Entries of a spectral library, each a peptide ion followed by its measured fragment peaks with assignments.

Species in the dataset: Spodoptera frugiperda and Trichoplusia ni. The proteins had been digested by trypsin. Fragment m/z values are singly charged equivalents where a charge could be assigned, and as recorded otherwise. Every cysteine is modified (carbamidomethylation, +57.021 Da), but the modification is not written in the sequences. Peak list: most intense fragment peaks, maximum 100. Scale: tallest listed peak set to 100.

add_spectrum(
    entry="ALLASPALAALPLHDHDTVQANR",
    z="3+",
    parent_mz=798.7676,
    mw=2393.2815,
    mass_to_charge=np.array([120.081, 153.973, 157.134, 168.239, 169.098, 175.118, 185.129, 227.139, 245.414, 253.192, 256.131, 256.165, 272.161, 274.188, 282.181, 298.213, 353.221, 355.070, 369.252, 411.257, 424.256, 440.250, 511.290, 533.059, 596.779, 647.344, 688.370, 702.857, 755.391, 758.387, 829.424, 885.956, 886.471, 921.486, 921.973, 940.460, 1013.515, 1014.026, 1055.477, 1085.230, 1106.598, 1192.528, 1305.629, 1402.681, 1515.778, 1516.751, 1586.808, 1939.014, 2097.088]),
    height=np.array([1, 2, 12, 1, 3, 2, 23, 2, 2, 2, 2, 3, 2, 2, 3, 13, 3, 2, 3, 2, 7, 2, 6, 2, 6, 7, 9, 3, 2, 3, 13, 3, 7, 3, 2, 12, 2, 5, 3, 2, 2, 3, 2, 100, 3, 2, 10, 59, 23]),
    annotation=["", "", "a2", "", "internal-PA", "y1", "b2", "", "", "", "internal-ASP", "internal-ALA", "internal-LAS", "", "internal-PAL", "b3", "internal-PALA", "", "b4", "", "internal-PALAA", "", "", "", "y10^2", "", "y6", "", "", "y13^2", "y15^2", "y16^2", "", "y17^2", "", "y8", "y19^2", "", "y9", "", "", "y10", "y11", "y12", "y13", "", "y14", "y18", "y20"]
)
Est. probability: 0.99

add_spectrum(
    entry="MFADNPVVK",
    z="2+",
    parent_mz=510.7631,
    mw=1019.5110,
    mass_to_charge=np.array([120.081, 129.102, 130.087, 136.076, 147.113, 147.394, 147.418, 175.119, 197.292, 206.100, 212.103, 246.182, 251.122, 279.117, 301.116, 304.665, 384.689, 398.166, 442.304, 445.238, 469.239, 497.158, 497.238, 556.345, 596.300, 671.368, 731.407, 742.410, 805.472, 889.478, 894.470]),
    height=np.array([13, 3, 3, 11, 5, 9, 8, 2, 3, 25, 2, 4, 96, 12, 3, 3, 2, 5, 14, 3, 5, 3, 11, 17, 3, 21, 12, 100, 3, 56, 25]),
    annotation=["Imm-F", "y1-H2O", "y1-NH3", "", "y1", "", "", "", "", "", "internal-NP", "y2", "a2", "b2", "internal-ADN", "", "", "internal-ADNP", "y4", "", "", "", "", "y5", "", "y6", "", "y7", "", "y8", ""]
)
Est. probability: 0.99

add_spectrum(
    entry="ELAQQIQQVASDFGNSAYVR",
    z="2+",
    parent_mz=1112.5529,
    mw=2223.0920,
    mass_to_charge=np.array([133.107, 133.434, 133.616, 136.602, 136.644, 175.119, 200.103, 215.139, 240.097, 257.124, 266.978, 287.690, 328.160, 369.150, 370.210, 416.361, 424.220, 433.431, 441.249, 477.881, 510.173, 552.274, 570.289, 595.315, 665.361, 666.369, 683.374, 766.389, 913.456, 914.455, 939.468, 1028.465, 1029.489, 1115.520, 1116.510, 1169.530, 1186.553, 1285.624, 1396.663, 1413.679, 1414.665, 1415.690, 1524.715, 1541.726, 1542.712, 1654.807, 1655.829, 1783.874]),
    height=np.array([2, 2, 2, 2, 2, 6, 10, 6, 3, 11, 3, 3, 8, 3, 3, 3, 5, 3, 5, 3, 3, 17, 8, 5, 4, 4, 4, 10, 16, 25, 4, 5, 5, 19, 27, 3, 100, 54, 18, 11, 19, 13, 28, 15, 31, 5, 34, 5]),
    annotation=["", "", "", "", "", "y1", "internal-AQ", "a2", "", "internal-QQ", "", "", "internal-AQQ", "", "internal-QQI", "", "b4-H2O", "", "internal-LAQQ", "", "", "b5-H2O", "b5", "y5", "b6-H2O", "", "b6", "y7", "y8", "", "", "y9", "", "y10", "", "y11-NH3", "y11", "y12", "y13-NH3", "y13", "", "", "y14-NH3", "y14", "", "y15", "", ""]
)
Est. probability: 0.99

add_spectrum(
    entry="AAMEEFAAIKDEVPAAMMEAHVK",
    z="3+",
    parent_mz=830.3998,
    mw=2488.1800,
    mass_to_charge=np.array([120.080, 129.103, 141.102, 143.082, 147.113, 169.097, 178.236, 229.100, 231.151, 237.135, 240.134, 244.130, 245.078, 246.181, 261.091, 274.123, 310.945, 371.173, 373.171, 383.243, 383.305, 390.134, 399.995, 401.177, 403.167, 454.279, 469.188, 472.242, 501.232, 532.212, 548.241, 583.323, 585.326, 599.458, 608.233, 634.258, 656.366, 679.278, 702.301, 714.364, 750.310, 770.331, 775.399, 784.823, 792.359, 793.351, 808.365, 811.361, 821.354, 821.878, 839.356, 841.369, 845.402, 874.473, 904.440, 916.437, 934.441, 938.418, 987.488, 988.479, 1035.485, 1044.531, 1084.529, 1108.544, 1164.537, 1165.521, 1174.546, 1175.085, 1177.551, 1183.596, 1264.588, 1306.601, 1405.673, 1427.668, 1556.797]),
    height=np.array([1, 2, 6, 1, 1, 7, 3, 2, 1, 2, 7, 2, 1, 2, 5, 2, 1, 1, 1, 7, 1, 2, 1, 2, 2, 4, 1, 5, 1, 2, 2, 6, 2, 1, 1, 2, 2, 5, 2, 11, 5, 2, 2, 1, 1, 2, 2, 2, 10, 2, 9, 2, 13, 2, 2, 25, 5, 9, 11, 5, 2, 2, 100, 2, 2, 1, 2, 1, 2, 2, 1, 17, 14, 4, 2]),
    annotation=["Imm-F", "y1-H2O", "internal-PA-CO", "b2", "y1", "internal-PA", "", "", "", "internal-HV", "internal-PAA", "internal-KD", "internal-DE", "y2", "internal-ME", "b3", "", "internal-PAAM", "internal-KDE", "y3", "", "internal-MEE", "", "", "b4", "y4", "internal-MEAH", "internal-KDEV", "", "b5", "", "y5", "", "", "", "", "", "b6", "", "y6", "b7", "", "", "", "", "", "", "", "b8", "", "", "", "y7", "", "", "y8", "b9", "", "y9", "", "", "b10-H2O", "y10", "y20^2", "", "", "", "", "b11", "y11", "", "b12", "b13", "y13", ""]
)
Est. probability: 0.99